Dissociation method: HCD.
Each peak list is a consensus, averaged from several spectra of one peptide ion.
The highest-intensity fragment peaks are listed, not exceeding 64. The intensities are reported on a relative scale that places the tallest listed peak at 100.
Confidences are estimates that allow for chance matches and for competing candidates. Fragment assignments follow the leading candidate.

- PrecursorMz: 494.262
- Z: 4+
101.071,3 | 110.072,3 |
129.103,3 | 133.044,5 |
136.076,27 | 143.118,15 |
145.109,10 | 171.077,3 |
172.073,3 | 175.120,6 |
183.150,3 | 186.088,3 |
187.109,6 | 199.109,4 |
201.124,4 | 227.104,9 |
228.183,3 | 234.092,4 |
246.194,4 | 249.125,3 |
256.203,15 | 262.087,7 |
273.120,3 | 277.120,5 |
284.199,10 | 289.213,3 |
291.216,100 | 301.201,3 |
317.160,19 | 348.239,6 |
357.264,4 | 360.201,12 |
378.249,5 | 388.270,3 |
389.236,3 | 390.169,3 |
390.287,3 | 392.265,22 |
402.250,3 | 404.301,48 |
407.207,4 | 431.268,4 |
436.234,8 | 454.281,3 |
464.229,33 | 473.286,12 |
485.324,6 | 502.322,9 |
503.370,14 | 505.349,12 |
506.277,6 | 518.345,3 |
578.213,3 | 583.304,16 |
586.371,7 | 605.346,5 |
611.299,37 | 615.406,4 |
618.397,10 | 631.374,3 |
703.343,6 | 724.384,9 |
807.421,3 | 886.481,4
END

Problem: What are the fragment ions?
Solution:
mz,ion
291.22,y1 +K(+144.10)
404.30,y2 +I
503.37,y3 +V
618.40,y4 +D
317.16,b2 +(+144.10)-GD
464.23,b3 +F
611.30,b4 +F
724.38,b5 +I
807.42,b6-H2O
436.23,a3
583.30,a4
172.07,int GN
234.09,int TC(+57.02)-CO
262.09,int TC(+57.02)
273.12,int TGN
133.04,immonium C(cam)
145.11,tag ion

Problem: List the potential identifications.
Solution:
- (+144.10)-GDFFITC(+57.02)TGNVDVIK(+144.10) - 0.99